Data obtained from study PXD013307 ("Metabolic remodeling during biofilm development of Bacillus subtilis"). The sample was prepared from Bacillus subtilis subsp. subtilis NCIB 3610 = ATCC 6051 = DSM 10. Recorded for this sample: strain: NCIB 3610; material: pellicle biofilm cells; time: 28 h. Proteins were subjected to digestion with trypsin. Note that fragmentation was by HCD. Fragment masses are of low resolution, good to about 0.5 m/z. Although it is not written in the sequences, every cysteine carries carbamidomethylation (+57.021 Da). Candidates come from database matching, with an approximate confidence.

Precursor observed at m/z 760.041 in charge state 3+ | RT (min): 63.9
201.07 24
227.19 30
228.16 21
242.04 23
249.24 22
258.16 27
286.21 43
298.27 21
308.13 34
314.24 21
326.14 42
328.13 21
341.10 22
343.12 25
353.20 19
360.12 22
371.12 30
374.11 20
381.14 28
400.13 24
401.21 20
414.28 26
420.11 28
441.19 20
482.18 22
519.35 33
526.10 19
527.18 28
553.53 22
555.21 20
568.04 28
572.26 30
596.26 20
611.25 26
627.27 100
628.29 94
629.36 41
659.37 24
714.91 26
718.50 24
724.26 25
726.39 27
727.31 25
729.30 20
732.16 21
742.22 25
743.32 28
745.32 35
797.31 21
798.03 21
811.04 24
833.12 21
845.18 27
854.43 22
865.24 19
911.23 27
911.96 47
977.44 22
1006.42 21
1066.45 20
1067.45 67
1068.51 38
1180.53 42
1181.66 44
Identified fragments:
ion	m/z
b3-H2O	308.13
b3	326.14
y3	420.11
y4	519.35
b5	572.26
y11^2	659.37
y12-H2O^2	714.91
y12^2	724.26
y6	745.32
y13^2	797.31
y16^2	977.44
b18^2	1066.45
y9	1067.45
y9 iso1	1068.51
y10	1180.53
Possible peptides:
- (-17.03)-QTIMDIFEHLHANPEVSWK - 99%
Molecular formula: C104H152N26O30S | Theoretical neutral mass: 2277.0888 Da | Matched intensity: 26% | Backbone bonds with an ion: 11 of 18 | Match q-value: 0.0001 | Protein: Amidohydrolase AmhX (amhX, P54983) | Taxon: Bacillus subtilis | Precursor neutral mass: 2277.101 Da | Order not shown by the fragments: Q1-I3, M4-D5, H11-N13, P14-E15, S17-W18